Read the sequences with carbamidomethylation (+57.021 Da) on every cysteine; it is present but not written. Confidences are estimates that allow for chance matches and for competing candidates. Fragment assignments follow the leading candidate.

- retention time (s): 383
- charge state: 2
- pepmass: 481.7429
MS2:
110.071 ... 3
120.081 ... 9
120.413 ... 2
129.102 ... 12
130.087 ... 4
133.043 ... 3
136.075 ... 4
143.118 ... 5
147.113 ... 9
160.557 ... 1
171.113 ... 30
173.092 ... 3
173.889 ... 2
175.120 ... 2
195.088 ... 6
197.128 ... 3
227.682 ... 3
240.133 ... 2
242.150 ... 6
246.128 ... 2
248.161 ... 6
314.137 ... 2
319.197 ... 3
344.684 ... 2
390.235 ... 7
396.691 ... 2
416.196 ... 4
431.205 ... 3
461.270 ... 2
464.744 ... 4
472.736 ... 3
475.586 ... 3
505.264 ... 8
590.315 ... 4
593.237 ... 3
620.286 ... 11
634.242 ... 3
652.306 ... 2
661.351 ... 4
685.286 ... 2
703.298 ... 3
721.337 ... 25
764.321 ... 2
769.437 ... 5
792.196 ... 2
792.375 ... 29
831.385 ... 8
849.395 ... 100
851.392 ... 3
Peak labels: 147.11 -> y(1), 248.16 -> y(2), 319.20 -> y(3), 390.24 -> y(4), 505.26 -> y(5), 620.29 -> y(6), 721.34 -> y(7), 792.38 -> y(8), 396.69 -> y(8)^2+, 849.40 -> y(9), 171.11 -> b(2), 242.15 -> b(3), 129.10 -> y(1)-H2O, 130.09 -> y(1)-NH3, 831.39 -> y(9)-H2O, 416.20 -> y(9)-H2O^2+, 143.12 -> a(2), 472.74 -> p-H2O^2+, 173.09 -> int AT
Peptide call: IGATDDAATK [99%]
Explained intensity: 76%
Backbone bonds with an ion: 9 of 9
From protein: Mesencephalic astrocyte-derived neurotrophic factor (MANF, P55145)
Protein's organism: Homo sapiens
Measured neutral mass: 961.471 Da
Specificity: one end was not made by the enzyme

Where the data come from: This one is from Homo sapiens. The sample: material: colon biopsy tissue; clinical group: severe ulcerative colitis; treatment: none (no infliximab history). The enzyme used for digestion was trypsin. MS instrument: Orbitrap Exploris 480 | fragmentation: HCD.